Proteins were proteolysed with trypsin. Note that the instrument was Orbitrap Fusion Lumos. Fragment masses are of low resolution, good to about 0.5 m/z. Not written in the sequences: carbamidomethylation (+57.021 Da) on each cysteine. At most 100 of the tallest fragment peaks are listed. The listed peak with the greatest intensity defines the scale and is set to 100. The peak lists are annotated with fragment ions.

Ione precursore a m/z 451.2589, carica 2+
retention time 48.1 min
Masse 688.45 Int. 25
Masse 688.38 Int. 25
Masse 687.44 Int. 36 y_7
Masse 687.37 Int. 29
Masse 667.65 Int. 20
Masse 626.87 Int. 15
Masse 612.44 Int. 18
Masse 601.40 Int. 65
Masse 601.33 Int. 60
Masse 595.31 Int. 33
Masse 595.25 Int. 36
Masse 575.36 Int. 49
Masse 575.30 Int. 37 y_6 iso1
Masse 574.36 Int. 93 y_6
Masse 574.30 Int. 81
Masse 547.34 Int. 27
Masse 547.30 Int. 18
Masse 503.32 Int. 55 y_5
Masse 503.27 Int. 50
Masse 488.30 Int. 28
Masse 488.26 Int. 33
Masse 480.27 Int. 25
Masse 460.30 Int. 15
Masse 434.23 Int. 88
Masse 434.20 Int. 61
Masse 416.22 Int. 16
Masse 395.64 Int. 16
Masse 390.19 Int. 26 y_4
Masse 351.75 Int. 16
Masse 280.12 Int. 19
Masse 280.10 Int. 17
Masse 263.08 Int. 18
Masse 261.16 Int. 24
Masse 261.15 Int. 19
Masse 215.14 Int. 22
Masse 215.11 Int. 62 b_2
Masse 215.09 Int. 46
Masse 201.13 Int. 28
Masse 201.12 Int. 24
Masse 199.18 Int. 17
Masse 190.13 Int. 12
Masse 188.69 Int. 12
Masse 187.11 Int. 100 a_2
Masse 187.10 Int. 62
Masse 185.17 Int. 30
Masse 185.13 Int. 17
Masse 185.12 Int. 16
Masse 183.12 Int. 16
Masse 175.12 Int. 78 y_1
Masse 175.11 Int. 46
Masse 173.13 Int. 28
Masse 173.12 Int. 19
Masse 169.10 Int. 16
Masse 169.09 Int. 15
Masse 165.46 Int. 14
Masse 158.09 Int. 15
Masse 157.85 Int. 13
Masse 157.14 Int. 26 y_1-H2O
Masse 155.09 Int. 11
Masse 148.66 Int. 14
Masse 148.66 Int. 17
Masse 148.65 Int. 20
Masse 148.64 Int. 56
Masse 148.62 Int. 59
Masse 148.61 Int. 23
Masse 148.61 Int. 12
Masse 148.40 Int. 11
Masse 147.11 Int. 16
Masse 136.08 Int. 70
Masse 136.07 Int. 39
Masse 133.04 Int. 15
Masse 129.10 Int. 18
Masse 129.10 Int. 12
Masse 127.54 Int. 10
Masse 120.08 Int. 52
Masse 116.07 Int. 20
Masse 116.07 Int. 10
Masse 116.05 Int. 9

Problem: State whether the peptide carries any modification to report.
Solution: Nope.

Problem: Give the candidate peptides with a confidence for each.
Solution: DVIAISAGR
Confidence: confident
Next best: n/a